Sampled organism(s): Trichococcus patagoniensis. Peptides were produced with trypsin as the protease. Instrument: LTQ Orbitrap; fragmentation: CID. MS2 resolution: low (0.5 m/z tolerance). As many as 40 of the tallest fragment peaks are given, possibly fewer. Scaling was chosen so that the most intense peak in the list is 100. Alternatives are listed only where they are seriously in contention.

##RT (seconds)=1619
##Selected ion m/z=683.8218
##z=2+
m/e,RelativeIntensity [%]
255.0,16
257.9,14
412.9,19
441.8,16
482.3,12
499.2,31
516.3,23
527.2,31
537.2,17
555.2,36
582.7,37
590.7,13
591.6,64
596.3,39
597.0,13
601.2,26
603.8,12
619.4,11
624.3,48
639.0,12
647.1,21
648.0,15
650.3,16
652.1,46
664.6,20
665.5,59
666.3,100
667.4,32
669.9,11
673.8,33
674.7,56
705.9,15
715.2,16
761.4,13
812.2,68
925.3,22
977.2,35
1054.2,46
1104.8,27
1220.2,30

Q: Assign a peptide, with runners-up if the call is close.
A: AIQELC[Carbamidomethyl]DFQDK - very high, 99%

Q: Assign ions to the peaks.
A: 537.2 [y4], 555.2 [b5], 591.6 [y9²⁺], 652.1 [y5], 674.7 [precursor-H2O²⁺], 715.2 [b6], 812.2 [y6], 925.3 [y7], 977.2 [b8], 1054.2 [y8], 1220.2 [b10]

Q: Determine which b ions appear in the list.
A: b5, b6, b8 and b10.